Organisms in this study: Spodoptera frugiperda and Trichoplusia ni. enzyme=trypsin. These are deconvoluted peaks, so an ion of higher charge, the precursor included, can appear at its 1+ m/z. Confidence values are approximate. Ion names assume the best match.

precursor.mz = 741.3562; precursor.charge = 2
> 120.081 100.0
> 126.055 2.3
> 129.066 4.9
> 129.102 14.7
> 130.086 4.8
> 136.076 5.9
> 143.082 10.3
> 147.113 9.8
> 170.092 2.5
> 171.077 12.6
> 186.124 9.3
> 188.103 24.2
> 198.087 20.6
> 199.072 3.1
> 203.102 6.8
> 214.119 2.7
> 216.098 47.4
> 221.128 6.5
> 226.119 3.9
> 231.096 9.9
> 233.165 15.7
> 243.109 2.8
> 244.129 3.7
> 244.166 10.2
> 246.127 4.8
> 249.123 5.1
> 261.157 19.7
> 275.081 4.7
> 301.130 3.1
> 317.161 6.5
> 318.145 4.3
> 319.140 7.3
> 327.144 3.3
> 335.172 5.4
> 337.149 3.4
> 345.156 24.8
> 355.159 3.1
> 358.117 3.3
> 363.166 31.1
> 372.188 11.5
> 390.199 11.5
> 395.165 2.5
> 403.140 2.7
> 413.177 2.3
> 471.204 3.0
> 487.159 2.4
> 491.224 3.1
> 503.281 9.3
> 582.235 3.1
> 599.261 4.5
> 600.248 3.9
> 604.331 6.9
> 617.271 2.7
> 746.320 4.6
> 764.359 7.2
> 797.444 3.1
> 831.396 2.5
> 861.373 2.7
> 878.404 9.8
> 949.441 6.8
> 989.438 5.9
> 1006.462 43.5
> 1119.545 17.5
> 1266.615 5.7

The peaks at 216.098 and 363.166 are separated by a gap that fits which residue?
Peak-to-peak difference 147.068; matches phenylalanine (F), residue mass 147.068.

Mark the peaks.
120.081 (immonium F), 129.066 (internal GA), 129.102 (y1-H2O), 130.086 (y1-NH3), 147.113 (y1), 188.103 (a2), 198.087 (b2-H2O), 199.072 (b2-NH3), 216.098 (b2), 221.128 (internal TF-CO), 243.109 (internal GAN), 244.129 (y2-NH3), 249.123 (internal TF), 261.157 (y2), 275.081 (internal NC[Carbamidomethyl]), 335.172 (a3), 345.156 (b3-H2O), 363.166 (b3), 372.188 (y3-H2O), 390.199 (y3), 403.140 (internal GANC[Carbamidomethyl]), 503.281 (y4), 604.331 (y5), 764.359 (y6), 861.373 (y7-NH3), 878.404 (y7), 949.441 (y8), 989.438 (y9-NH3), 1006.462 (y9), 1119.545 (y10), 1266.615 (y11)

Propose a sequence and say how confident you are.
NTFIGANC[Carbamidomethyl]TIENK (prob. 99%)

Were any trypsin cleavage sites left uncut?
Missed sites: 0.

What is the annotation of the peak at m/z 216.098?
At m/z 216.098: b2, corresponding to the first 2 residues (NT), charge 1+.